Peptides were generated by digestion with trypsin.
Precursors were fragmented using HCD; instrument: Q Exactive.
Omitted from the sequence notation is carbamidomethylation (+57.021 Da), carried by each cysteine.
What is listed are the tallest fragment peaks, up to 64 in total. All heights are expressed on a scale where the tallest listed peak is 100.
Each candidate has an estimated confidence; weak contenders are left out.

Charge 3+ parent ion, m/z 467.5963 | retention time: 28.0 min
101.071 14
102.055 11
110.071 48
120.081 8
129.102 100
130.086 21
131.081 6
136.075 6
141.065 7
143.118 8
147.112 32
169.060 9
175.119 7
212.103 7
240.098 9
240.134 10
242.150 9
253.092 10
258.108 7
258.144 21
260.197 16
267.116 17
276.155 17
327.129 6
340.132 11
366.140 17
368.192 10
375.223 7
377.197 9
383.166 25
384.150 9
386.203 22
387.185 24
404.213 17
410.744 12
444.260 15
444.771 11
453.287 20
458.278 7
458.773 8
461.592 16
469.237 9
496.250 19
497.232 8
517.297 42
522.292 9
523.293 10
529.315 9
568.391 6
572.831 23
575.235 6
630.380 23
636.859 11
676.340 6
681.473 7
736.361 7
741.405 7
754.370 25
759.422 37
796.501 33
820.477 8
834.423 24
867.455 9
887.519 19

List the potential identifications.
QGASGIKEIIQEK - very strong, 99%

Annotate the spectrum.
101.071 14 a1+
102.055 11 immonium E
110.071 48 ?
120.081 8 ?
129.102 100 y1-H2O+
130.086 21 y1-NH3+
131.081 6 ?
136.075 6 ?
141.065 7 ?
143.118 8 ?
147.112 32 y1+
169.060 9 b2-NH3+
175.119 7 ?
212.103 7 ?
240.098 9 b3-NH3+
240.134 10 ?
242.150 9 int(IQ)
253.092 10 ?
258.108 7 int(QE)
258.144 21 y2-H2O+
260.197 16 ?
267.116 17 ?
276.155 17 y2+
327.129 6 b4-NH3+
340.132 11 ?
366.140 17 ?
368.192 10 ?
375.223 7 ?
377.197 9 b8-H2O++
383.166 25 b5-H2O+
384.150 9 b5-NH3+
386.203 22 b8++
387.185 24 y3-NH3+
404.213 17 y3+
410.744 12 ?
444.260 15 y7++
444.771 11 ?
453.287 20 ?
458.278 7 ?
458.773 8 ?
461.592 16 prec-H2O+++
469.237 9 ?
496.250 19 b6-H2O+
497.232 8 b6-NH3+
517.297 42 y4+
522.292 9 ?
523.293 10 ?
529.315 9 y9++
568.391 6 ?
572.831 23 y10++
575.235 6 ?
630.380 23 y5+
636.859 11 y12++
676.340 6 ?
681.473 7 ?
736.361 7 ?
741.405 7 ?
754.370 25 b8-NH3+
759.422 37 y6+
796.501 33 ?
820.477 8 ?
834.423 24 ?
867.455 9 b9-NH3+
887.519 19 y7+